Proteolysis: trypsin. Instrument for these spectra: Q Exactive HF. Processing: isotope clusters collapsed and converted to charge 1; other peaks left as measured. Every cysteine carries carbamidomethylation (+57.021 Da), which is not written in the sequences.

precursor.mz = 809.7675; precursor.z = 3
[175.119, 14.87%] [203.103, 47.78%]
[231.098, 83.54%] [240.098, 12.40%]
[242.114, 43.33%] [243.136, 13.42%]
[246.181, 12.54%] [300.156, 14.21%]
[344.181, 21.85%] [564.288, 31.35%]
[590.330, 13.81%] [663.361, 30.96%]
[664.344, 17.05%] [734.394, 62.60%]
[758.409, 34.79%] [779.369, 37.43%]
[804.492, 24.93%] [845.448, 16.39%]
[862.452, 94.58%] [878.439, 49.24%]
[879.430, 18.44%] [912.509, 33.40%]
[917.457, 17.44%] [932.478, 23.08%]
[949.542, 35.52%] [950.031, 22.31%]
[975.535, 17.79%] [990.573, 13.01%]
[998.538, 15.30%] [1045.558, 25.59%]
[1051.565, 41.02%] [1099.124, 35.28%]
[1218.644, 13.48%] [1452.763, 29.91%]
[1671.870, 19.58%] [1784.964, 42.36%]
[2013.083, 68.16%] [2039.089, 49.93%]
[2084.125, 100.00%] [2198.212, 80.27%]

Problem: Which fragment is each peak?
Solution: 175.12 is y1, 564.29 is y4, 663.36 is y5, 734.39 is y6, 862.45 is y7, 975.54 is y8, 1218.64 is y10, 758.41 is y13²⁺, 1671.87 is y14, 1784.96 is y15, 949.54 is y16²⁺, 2013.08 is y17, 2084.13 is y18, 1099.12 is y19²⁺, 231.10 is b2, 344.18 is b3, 912.51 is b8, 1452.76 is b13, 998.54 is y17-NH3²⁺, 203.10 is a2, 243.14 is int. EL, 300.16 is int. LAD

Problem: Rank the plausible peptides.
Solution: TELADLLRPLSDQIQAVQNFR, probability 0.99